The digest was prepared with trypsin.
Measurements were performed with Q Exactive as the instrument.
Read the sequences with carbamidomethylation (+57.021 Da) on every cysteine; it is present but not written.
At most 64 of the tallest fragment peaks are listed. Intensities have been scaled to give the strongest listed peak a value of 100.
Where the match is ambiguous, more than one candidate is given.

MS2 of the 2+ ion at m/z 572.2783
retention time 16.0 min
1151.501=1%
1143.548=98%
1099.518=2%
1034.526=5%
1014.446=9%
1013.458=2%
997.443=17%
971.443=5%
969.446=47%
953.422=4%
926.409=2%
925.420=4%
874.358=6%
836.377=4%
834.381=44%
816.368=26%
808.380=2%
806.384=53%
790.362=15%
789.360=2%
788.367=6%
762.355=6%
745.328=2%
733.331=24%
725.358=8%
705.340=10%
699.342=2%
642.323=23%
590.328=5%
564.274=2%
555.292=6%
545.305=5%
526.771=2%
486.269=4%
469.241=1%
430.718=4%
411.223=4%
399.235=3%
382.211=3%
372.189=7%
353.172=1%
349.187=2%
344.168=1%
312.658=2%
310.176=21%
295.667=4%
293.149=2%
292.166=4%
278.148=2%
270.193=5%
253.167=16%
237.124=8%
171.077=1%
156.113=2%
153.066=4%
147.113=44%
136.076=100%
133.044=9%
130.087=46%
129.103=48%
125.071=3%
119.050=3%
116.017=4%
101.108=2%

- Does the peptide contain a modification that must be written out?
  None.

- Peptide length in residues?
  9 amino acid residues.

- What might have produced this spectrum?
  LRESSCTYK
Posterior probability: 99%
Other possibilities: none in contention

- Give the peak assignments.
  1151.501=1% ?
1143.548=98% parent
1099.518=2% ?
1034.526=5% ?
1014.446=9% ?
1013.458=2% ?
997.443=17% b8
971.443=5% ?
969.446=47% a8
953.422=4% ?
926.409=2% ?
925.420=4% ?
874.358=6% y7
836.377=4% ?
834.381=44% b7
816.368=26% b7-H2O
808.380=2% ?
806.384=53% a7
790.362=15% ?
789.360=2% ?
788.367=6% ?
762.355=6% ?
745.328=2% y6
733.331=24% b6
725.358=8% ?
705.340=10% a6
699.342=2% ?
642.323=23% ?
590.328=5% ?
564.274=2% ?
555.292=6% b5-H2O
545.305=5% ?
526.771=2% ?
486.269=4% b4
469.241=1% b4-NH3
430.718=4% ?
411.223=4% y3
399.235=3% b3
382.211=3% b3-NH3
372.189=7% ?
353.172=1% ?
349.187=2% ?
344.168=1% ?
312.658=2% ?
310.176=21% y2
295.667=4% ?
293.149=2% y2-NH3
292.166=4% y2-H2O
278.148=2% b5-H2O 2+
270.193=5% b2
253.167=16% b2-NH3
237.124=8% ?
171.077=1% ?
156.113=2% ?
153.066=4% ?
147.113=44% y1
136.076=100% Y immonium
133.044=9% C(cam) immonium
130.087=46% y1-NH3
129.103=48% y1-H2O
125.071=3% ?
119.050=3% ?
116.017=4% ?
101.108=2% K immonium

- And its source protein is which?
  Large ribosomal subunit protein uL10 (rplJ, A0A0B7GYU5, Treponema phagedenis), residues 49 to 57.